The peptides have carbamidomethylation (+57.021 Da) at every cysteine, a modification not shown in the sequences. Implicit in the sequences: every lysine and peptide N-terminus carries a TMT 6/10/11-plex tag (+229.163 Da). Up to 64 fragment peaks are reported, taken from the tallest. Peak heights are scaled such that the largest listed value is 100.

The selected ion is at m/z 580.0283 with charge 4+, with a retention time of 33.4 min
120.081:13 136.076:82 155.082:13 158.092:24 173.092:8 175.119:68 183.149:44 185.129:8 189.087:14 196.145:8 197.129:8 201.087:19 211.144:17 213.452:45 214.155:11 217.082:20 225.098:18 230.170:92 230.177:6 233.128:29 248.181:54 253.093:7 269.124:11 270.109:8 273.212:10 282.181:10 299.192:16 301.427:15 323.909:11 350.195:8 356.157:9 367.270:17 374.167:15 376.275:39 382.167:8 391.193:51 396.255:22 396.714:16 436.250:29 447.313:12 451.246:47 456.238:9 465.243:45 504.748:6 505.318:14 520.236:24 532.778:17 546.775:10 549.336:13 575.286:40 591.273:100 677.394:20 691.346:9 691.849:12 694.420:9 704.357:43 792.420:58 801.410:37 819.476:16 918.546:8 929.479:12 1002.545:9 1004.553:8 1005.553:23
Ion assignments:
175.12  y_1 +R
391.19  y_3 +SE
520.24  y_4 +E
591.27  y_5 +A
704.36  y_6 +L
801.41  y_7 +P
158.09  y_1-NH3
374.17  y_3-NH3
282.18  int. PLA
136.08  immonium Y
230.17  intact tag
Suggested sequence: CHLQDHYGP[+15.9949]YPLAESER - 30%
Neutral mass: 2316.084 Da

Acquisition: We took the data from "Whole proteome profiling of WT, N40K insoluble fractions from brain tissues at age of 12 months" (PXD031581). Source species: Mus musculus. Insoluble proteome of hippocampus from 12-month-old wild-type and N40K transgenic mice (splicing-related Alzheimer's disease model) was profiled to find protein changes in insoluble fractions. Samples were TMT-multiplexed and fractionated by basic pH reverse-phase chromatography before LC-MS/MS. The digestion used trypsin. The spectra come from Q Exactive HF, and fragmentation was by HCD.